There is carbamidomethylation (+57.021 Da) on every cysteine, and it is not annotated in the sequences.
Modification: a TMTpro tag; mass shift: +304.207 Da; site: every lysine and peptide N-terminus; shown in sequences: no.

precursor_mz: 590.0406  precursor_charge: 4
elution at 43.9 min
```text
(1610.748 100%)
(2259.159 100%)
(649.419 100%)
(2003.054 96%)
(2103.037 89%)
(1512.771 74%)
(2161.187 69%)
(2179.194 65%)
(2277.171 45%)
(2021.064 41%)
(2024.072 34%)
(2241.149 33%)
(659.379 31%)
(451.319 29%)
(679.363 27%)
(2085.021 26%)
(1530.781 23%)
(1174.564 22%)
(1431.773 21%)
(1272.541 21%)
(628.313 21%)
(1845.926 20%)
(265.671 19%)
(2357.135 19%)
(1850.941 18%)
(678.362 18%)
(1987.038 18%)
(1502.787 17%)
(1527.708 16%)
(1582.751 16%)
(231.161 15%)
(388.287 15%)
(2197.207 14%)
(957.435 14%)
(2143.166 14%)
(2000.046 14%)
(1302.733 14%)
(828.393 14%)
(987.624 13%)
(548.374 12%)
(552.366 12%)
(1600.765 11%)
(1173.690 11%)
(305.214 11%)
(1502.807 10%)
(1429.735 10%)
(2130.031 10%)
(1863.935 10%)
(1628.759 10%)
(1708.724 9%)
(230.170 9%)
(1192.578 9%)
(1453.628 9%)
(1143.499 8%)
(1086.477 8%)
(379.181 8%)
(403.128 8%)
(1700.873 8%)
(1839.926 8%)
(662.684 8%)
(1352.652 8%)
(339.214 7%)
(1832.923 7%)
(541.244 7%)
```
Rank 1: RS(+79.97)EAEEGEVRT(+79.97)PTK
Confidence: 99%
PTMs: phosphorylation on S2 and phosphorylation on T11; Theoretical neutral mass: 2356.1322 Da; Mass error: +0.5 ppm; Order not shown by the fragments: V9-R10
Explained peaks: 231.161 [b1^2+]; 265.671 [b2-H3PO4^2+]; 305.214 [cleaved tag]; 379.181 [b3^2+]; 451.319 [y1]; 552.366 [y2]; 628.313 [b2]; 649.419 [y3]; 659.379 [b3-H3PO4]; 828.393 [b4]; 957.435 [b5]; 987.624 [y6-H3PO4]; 1086.477 [b6]; 1143.499 [b7]; 1173.690 [y8-H3PO4]; 1174.564 [b8-H3PO4]; 1272.541 [b8]; 1302.733 [y9-H3PO4]; 1429.735 [b10-H3PO4]; 1431.773 [y10-H3PO4]; 1502.807 [y11-H3PO4]; 1527.708 [b10]; 1610.748 [b11-H3PO4]; 1708.724 [b11]; 2357.135 [precursor]

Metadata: Organism: Rattus norvegicus. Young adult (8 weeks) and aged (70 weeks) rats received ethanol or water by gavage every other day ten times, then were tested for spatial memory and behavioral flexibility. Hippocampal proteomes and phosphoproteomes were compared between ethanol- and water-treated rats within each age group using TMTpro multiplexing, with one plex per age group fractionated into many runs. Experimental condition: material: hippocampus; time: young adult (8 weeks old at start); extract: phosphopeptide enrichment; tmt mix: ethanol gavage and water gavage rats; fraction: 3. The proteins had been digested by trypsin. The mass spectrometer was Q Exactive HF.